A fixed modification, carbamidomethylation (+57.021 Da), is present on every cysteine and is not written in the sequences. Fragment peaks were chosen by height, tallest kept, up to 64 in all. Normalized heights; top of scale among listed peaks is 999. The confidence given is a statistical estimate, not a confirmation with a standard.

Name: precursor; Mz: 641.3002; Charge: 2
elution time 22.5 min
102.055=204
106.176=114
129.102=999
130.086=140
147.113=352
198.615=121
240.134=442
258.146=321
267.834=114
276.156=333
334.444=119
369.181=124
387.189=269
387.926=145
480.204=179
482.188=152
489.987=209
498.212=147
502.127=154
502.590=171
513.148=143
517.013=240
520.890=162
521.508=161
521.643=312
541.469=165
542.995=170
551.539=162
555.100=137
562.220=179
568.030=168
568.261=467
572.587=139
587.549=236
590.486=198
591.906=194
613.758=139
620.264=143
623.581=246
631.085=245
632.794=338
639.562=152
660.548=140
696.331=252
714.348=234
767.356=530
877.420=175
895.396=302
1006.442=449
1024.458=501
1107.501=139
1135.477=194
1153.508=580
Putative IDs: {"KEEQAQYEEK": "high"}
Mods: none
Elemental formula: C54H84N14O22
Calculated mass: 1280.5885 Da
Explained intensity: 56%
Bonds covered: 9 of 9
Species: Saccharomyces cerevisiae
Neutral mass: 1280.586 Da
Stretches of unproven order: none
Peak annotations: y1 = 147.113, y2 = 276.156, y4 = 568.261, y5 = 696.331, y6 = 767.356, y8 = 1024.458, y9 = 1153.508, b2 = 258.146, b3 = 387.189, b6 = 714.348, b7 = 877.420, b8 = 1006.442, b9 = 1135.477, y1-18 = 129.102, y1-17 = 130.086, b2-18 = 240.134, b3-18 = 369.181, b4-17 = 498.212, a9 = 1107.501, prec-17(2+) = 632.794, imm(E) = 102.055

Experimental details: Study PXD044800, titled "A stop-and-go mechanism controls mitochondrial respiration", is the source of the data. The analysed material came from Saccharomyces cerevisiae. Recorded for this sample: material: mitochondria. Proteins were cut into peptides with trypsin. The measurements were made on Orbitrap Exploris 480.